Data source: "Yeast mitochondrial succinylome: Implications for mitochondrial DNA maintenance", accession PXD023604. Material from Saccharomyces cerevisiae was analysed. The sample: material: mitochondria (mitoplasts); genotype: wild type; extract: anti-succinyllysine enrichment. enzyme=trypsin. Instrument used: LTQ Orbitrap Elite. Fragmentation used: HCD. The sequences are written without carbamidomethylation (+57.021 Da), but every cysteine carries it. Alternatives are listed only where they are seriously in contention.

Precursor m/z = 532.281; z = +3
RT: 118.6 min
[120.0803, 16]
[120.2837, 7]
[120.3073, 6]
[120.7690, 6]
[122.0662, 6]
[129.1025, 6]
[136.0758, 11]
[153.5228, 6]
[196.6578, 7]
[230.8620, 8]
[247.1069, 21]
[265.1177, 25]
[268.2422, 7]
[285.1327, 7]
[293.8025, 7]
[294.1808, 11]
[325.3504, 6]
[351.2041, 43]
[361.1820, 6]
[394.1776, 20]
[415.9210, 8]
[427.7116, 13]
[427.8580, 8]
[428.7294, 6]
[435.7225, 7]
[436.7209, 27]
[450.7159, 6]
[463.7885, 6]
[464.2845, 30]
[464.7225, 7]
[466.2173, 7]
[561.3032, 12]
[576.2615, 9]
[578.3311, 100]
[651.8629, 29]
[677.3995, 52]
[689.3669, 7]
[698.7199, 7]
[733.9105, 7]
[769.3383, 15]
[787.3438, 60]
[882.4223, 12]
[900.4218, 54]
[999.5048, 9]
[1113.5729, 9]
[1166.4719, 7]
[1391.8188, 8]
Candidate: EYFHK(succ)LVNIGFK
Confidence in the match: secure
Mods: succinylation on K5
Chemical formula: C77H111N17O20
Calculated monoisotopic mass: 1593.8191 Da
Intensity explained: 65%
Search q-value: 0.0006
From protein: 2-isopropylmalate synthase (LEU4, P06208)
Observed mass: 1593.821 Da
Peaks accounted for: y2 = 294.1808; y3 = 351.2041; y4 = 464.2845; y5 = 578.3311; y6 = 677.3995; y10 2+ = 651.8629; y1-H2O = 129.1025; y5-NH3 = 561.3032; b5-H2O = 787.3438; b5-H2O 2+ = 394.1776; b6-H2O = 900.4218; b6-H2O 2+ = 450.7159; b7-H2O = 999.5048; a2 = 265.1177; int. FH = 285.1327; Imm-F = 120.0803; Imm-Y = 136.0758